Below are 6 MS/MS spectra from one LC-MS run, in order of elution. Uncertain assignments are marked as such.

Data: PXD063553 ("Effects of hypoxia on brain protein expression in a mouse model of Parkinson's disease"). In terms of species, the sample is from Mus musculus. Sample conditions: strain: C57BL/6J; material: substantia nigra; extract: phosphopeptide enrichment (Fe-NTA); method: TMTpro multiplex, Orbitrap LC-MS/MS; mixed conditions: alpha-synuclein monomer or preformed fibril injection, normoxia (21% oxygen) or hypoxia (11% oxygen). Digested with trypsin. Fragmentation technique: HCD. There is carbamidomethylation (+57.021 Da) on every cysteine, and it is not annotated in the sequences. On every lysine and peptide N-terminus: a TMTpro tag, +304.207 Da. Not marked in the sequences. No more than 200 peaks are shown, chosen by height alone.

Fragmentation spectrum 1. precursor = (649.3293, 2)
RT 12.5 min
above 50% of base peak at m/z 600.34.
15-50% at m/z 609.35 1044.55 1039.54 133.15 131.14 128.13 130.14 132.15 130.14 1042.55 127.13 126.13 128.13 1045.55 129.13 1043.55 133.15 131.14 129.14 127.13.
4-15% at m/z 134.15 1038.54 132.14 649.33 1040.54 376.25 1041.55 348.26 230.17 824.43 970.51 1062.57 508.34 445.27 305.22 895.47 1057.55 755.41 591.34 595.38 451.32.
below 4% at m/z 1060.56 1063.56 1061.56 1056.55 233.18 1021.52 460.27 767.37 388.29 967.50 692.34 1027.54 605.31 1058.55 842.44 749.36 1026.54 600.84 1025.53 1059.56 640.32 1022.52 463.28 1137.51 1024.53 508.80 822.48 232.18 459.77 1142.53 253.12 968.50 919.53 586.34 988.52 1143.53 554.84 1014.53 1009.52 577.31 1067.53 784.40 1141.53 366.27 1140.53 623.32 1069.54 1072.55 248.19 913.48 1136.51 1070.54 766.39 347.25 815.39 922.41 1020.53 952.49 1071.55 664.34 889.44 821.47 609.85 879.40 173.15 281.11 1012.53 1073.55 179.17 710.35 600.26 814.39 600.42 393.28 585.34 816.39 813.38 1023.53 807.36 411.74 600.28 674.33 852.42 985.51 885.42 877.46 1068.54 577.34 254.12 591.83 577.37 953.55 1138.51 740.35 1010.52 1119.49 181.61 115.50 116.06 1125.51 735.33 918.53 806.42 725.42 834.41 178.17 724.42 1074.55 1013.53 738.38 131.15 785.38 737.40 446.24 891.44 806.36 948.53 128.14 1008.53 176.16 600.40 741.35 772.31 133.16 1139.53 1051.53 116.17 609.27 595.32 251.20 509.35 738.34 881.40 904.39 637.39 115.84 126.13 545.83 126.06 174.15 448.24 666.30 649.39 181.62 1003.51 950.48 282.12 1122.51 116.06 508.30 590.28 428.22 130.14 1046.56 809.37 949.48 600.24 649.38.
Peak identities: none
Peptide: unidentified
Observed mass: 1296.644 Da

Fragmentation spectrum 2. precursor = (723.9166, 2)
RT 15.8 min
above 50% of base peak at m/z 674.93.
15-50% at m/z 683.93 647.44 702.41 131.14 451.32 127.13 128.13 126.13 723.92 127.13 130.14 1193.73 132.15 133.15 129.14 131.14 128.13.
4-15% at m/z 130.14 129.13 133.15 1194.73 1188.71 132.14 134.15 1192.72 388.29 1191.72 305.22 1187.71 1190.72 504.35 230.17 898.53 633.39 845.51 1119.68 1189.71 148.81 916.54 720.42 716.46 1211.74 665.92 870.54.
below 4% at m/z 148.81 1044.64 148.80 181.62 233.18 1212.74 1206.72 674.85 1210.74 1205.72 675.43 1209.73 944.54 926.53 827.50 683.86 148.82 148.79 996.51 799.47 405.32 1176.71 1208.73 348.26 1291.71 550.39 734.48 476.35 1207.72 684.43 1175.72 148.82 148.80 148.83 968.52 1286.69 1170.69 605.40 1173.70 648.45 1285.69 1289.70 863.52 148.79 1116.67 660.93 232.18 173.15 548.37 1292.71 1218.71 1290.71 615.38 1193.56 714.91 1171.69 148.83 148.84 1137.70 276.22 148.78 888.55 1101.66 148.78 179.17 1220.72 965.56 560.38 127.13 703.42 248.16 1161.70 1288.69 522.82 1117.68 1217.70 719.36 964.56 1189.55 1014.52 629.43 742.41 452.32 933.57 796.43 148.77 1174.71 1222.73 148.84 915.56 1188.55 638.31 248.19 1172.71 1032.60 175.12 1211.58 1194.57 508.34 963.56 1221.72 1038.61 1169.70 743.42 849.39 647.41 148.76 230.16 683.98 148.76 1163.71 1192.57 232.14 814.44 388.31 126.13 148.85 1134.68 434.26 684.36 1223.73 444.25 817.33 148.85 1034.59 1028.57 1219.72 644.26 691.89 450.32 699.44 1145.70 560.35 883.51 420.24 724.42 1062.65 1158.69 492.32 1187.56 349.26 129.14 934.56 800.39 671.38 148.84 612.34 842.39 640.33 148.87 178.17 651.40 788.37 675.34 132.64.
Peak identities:
- 126.13: tag reporter
- 126.13: tag reporter
- 127.13: tag reporter
- 127.13: tag reporter
- 127.13: tag reporter
- 128.13: tag reporter
- 128.13: tag reporter
- 129.13: tag reporter
- 129.14: tag reporter
- 129.14: tag reporter
- 130.14: tag reporter
- 130.14: tag reporter
- 131.14: tag reporter
- 131.14: tag reporter
- 132.14: tag reporter
- 132.15: tag reporter
- 133.15: tag reporter
- 133.15: tag reporter
- 134.15: tag reporter
- 305.22: tag ion
- 451.32: y1
- 452.32: y1 isotope
- 550.39: y2
- 605.40: a3
- 615.38: b3-H2O
- 629.43: y3-H2O
- 633.39: b3
- 647.44: y3
- 648.45: y3 isotope
- 674.93: precursor-H3PO4++
- 675.43: precursor-H3PO4++ isotope
- 702.41: b4-H3PO4
- 703.42: b4-H3PO4 isotope
- 714.91: precursor-H2O++
- 716.46: y4-H3PO4
- 723.92: precursor++
- 724.42: precursor++ isotope
- 796.43: y4-H2O
- 799.47: b5-H3PO4
- 800.39: b4
- 814.44: y4
- 898.53: b6-H3PO4
- 968.52: a6
- 996.51: b6
Peptide: SQLS[Phospho]PVK
Reliability: possible, 55%
Observed mass: 1445.819 Da

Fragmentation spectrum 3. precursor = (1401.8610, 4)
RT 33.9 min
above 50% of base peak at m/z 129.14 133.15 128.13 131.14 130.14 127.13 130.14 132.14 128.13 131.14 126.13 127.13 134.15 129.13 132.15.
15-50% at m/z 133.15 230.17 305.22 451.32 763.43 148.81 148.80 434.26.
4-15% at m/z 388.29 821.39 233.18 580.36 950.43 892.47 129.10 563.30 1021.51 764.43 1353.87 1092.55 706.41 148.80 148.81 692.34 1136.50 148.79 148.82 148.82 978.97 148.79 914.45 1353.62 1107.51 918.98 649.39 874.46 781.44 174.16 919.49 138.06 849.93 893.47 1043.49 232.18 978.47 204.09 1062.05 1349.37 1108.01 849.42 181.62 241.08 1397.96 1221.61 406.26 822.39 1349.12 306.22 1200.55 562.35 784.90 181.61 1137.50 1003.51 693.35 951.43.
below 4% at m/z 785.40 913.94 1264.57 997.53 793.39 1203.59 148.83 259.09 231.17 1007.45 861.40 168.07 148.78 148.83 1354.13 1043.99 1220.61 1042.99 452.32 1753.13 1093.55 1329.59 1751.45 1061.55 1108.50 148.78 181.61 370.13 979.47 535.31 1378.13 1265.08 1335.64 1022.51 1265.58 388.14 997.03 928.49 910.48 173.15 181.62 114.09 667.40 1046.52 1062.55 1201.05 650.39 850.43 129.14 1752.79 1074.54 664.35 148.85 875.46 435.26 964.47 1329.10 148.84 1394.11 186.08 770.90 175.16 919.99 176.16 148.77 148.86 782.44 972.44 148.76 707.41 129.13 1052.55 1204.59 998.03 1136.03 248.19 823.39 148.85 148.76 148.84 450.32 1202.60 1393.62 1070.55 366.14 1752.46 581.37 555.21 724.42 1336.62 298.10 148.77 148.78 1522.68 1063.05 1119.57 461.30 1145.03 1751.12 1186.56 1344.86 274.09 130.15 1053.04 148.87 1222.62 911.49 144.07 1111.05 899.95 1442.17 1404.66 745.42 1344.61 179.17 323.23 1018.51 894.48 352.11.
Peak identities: none
Peptide: unassigned
Observed mass: 5603.415 Da

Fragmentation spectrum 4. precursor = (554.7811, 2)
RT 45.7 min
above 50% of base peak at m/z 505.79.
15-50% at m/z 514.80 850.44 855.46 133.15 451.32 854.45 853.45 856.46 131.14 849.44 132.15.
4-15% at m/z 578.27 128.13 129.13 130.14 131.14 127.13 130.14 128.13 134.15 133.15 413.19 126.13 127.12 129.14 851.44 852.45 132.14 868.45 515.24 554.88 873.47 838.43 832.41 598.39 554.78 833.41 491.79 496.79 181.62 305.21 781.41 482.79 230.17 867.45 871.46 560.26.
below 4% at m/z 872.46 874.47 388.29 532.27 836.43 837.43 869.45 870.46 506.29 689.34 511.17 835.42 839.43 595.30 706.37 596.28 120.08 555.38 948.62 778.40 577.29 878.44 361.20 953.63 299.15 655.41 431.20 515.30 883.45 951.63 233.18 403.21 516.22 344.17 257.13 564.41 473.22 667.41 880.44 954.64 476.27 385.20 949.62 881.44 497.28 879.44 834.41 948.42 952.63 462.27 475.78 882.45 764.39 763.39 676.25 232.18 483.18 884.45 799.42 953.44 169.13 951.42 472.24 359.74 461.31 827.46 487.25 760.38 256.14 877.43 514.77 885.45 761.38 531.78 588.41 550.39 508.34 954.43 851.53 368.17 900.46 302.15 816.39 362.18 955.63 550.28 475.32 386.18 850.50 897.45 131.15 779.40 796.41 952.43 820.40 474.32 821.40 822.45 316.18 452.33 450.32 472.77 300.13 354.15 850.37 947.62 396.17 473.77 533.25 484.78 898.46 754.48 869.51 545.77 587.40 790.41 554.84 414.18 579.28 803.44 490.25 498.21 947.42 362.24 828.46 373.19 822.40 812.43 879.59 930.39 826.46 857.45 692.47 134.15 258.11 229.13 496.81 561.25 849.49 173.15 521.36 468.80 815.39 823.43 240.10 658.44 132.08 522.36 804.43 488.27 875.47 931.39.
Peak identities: none
Peptide: no peptide assigned
Observed mass: 1107.548 Da

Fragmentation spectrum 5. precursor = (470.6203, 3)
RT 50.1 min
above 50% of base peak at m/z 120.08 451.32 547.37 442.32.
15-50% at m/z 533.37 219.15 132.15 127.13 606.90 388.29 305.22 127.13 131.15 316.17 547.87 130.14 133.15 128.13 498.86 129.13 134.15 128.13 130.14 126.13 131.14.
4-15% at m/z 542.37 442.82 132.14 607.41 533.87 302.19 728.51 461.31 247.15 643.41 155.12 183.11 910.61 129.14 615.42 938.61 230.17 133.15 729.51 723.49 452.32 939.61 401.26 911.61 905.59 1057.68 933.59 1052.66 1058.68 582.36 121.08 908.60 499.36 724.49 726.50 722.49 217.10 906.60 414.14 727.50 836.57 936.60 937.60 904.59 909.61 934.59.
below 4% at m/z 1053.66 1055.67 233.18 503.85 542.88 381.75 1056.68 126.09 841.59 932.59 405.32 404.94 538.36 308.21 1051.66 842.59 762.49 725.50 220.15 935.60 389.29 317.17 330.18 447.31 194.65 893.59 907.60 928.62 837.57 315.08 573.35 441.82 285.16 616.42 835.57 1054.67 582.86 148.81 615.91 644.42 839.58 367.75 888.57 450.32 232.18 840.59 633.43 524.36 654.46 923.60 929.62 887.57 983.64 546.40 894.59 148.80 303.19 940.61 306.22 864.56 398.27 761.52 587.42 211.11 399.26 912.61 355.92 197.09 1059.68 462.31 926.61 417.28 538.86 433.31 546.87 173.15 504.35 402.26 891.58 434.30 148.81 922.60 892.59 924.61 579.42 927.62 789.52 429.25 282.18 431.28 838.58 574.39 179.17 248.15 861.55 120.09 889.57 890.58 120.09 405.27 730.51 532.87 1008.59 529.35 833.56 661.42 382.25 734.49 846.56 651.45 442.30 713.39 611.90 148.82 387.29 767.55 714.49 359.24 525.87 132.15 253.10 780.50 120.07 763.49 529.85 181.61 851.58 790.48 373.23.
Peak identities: none
Peptide: no peptide assigned
Observed mass: 1408.839 Da

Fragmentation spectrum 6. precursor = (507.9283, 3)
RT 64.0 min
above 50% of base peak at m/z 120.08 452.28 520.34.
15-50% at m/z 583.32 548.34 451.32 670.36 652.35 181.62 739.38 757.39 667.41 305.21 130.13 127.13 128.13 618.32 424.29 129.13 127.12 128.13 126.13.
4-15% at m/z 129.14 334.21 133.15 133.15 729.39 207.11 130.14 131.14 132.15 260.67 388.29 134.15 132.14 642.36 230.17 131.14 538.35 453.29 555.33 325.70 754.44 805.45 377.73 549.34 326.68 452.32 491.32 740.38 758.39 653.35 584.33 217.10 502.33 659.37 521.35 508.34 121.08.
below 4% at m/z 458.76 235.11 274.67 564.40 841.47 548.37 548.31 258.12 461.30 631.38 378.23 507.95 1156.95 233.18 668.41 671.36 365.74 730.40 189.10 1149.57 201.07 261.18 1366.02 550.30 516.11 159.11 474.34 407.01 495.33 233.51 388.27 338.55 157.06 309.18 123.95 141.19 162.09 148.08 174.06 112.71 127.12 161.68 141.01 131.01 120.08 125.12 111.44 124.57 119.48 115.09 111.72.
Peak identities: none
Peptide: not identified
Observed mass: 1520.763 Da